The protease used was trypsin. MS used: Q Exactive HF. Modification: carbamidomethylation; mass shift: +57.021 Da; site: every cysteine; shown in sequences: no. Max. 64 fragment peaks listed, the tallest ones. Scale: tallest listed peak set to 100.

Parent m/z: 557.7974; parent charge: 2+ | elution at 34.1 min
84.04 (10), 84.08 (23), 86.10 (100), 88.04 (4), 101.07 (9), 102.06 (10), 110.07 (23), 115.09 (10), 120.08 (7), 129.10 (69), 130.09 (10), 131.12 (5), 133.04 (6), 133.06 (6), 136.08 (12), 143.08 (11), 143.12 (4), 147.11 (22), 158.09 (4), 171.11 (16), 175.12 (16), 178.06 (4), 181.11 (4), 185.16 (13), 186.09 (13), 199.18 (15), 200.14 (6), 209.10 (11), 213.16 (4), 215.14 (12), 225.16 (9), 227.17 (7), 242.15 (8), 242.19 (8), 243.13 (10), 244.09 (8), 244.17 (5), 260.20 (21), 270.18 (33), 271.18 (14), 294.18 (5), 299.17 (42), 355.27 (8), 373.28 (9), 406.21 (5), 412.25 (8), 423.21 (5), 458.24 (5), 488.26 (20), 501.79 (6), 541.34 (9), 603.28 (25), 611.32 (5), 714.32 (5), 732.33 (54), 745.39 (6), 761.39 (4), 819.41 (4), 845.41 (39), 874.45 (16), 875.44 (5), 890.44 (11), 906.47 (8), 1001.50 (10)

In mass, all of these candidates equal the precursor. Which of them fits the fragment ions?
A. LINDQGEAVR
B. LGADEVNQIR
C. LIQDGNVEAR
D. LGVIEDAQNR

D, peptide LGVIEDAQNR. The counts of b and y ions that match are 3 for A, 4 for B, 3 for C and 9 for D.

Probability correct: 0.99
Peak labels: 175.12: y1 | 488.26: y4 | 603.28: y5 | 732.33: y6 | 845.41: y7 | 423.21: y7++ | 1001.50: y9 | 171.11: b2 | 270.18: b3 | 158.09: y1-NH3 | 714.32: y6-H2O | 143.12: a2 | 242.19: a3 | 84.04: imm. E-H2O | 86.10: imm. L/I | 88.04: imm. D | 101.07: imm. Q | 102.06: imm. E